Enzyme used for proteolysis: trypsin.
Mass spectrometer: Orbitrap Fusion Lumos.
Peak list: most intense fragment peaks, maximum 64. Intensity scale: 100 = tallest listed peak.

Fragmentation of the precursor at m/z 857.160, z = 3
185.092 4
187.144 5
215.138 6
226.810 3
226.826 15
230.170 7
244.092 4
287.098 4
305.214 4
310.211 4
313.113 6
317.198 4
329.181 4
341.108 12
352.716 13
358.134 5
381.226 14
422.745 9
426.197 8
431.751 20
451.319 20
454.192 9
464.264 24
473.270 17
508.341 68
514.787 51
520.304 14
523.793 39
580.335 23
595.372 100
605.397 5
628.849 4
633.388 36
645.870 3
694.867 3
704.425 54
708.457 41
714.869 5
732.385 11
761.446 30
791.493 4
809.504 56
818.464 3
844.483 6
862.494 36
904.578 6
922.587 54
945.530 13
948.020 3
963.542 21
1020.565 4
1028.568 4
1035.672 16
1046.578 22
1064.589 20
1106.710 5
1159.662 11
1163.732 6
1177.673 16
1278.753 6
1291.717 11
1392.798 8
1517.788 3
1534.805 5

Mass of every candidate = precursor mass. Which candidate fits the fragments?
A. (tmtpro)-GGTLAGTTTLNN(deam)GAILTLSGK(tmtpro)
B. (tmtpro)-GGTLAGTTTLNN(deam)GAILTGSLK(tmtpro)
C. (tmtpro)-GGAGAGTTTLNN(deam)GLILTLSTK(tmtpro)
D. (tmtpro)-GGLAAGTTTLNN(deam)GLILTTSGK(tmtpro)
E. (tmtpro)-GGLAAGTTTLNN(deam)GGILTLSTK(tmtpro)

A

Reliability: 0.99
Fragment ions: y1 +K(tmtpro) (451.32), y2 +G (508.34), y3 +S (595.37), y4 +L (708.46), y5 +T (809.50), y6 +L (922.59), y7 +I (1035.67), y8 +A (1106.71), y9 +G (1163.73), y10 +N(deam) (1278.75), y11 +N (1392.80), b3 +(tmtpro)-GGT (520.30), b4 +L (633.39), b5 +A (704.43), b6 +G (761.45), b7 +T (862.49), b8 +T (963.54), b9 +T (1064.59), b10 +L (1177.67), b11 +N (1291.72), b14 +N(deam)GA (1534.81), y5-H2O (791.49), y6-H2O (904.58), b7-H2O (844.48), b8-H2O (945.53), b9-H2O (1046.58), b10-H2O (1159.66), a4 (605.40), int(TL-CO) (187.14), int(TL) (215.14), int(N(deam)GA) (244.09), int(NN(deam)G) (287.10), int(TLN) (329.18), int(NN(deam)GA) (358.13), intact tag (305.21)